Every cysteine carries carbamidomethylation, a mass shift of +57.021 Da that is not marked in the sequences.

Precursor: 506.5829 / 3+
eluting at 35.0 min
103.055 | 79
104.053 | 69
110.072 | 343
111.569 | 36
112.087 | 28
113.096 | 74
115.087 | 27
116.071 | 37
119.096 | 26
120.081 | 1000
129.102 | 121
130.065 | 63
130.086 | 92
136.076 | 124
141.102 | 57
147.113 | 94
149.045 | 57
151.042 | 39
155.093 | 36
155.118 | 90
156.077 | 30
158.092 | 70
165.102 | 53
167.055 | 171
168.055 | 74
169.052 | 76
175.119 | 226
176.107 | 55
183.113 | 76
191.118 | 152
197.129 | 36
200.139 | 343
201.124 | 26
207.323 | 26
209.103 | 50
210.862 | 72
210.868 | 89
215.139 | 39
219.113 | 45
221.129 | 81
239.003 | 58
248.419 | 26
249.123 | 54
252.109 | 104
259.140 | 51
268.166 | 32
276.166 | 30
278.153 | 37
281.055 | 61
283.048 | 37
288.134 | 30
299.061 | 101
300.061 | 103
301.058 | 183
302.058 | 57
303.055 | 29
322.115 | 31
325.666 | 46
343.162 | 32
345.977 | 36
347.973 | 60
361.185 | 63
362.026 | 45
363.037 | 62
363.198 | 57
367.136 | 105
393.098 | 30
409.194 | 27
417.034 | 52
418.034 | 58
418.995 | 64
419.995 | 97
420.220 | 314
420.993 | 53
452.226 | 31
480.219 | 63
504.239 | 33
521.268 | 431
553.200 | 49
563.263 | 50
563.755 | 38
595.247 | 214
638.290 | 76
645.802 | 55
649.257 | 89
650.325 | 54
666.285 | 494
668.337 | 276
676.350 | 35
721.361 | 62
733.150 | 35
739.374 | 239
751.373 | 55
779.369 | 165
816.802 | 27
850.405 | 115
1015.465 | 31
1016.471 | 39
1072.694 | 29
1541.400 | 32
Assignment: HNDIDAIAFTGSTR
How sure: 99%
Modifications: none | Monoisotopic mass: 1516.7270 Da | Protein match: NADP/NAD-dependent aldehyde dehydrogenase PuuC (puuC, P23883) | Protein's organism: Escherichia coli | Precursor neutral mass: 1516.727 Da
Interpreted peaks: 110.072 imm(H); 112.087 imm(R-NH3); 120.081 imm(F); 158.092 y1-NH3; 175.119 y1; 191.118 internal AF-CO; 219.113 internal AF; 221.129 internal FT-CO; 249.123 internal FT; 252.109 b2; 259.140 y2-NH3; 276.166 y2; 325.666 y6-H2O++; 343.162 internal NDI; 361.185 y7-H2O++; 363.198 y3; 367.136 b3; 420.220 y4; 452.226 a4; 480.219 b4; 504.239 y5-NH3; 521.268 y5; 595.247 b5; 638.290 a6; 649.257 b6-NH3; 650.325 y6-H2O; 666.285 b6; 668.337 y6; 721.361 y7-H2O; 739.374 y7; 751.373 a7; 779.369 b7; 850.405 b8

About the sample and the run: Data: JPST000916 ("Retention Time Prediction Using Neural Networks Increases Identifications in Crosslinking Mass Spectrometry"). The sample originates from Escherichia coli. Recorded for this sample: strain: K-12 BW25113; material: cell lysate (soluble high molecular weight proteome); treatment: crosslinked with disuccinimidyl suberate; extract: SEC fractions pooled, SCX and hSAX fractionation; fraction: SCX 18, hSAX 10. Enzyme used for proteolysis: trypsin. The experiment used Q Exactive as its mass spectrometer.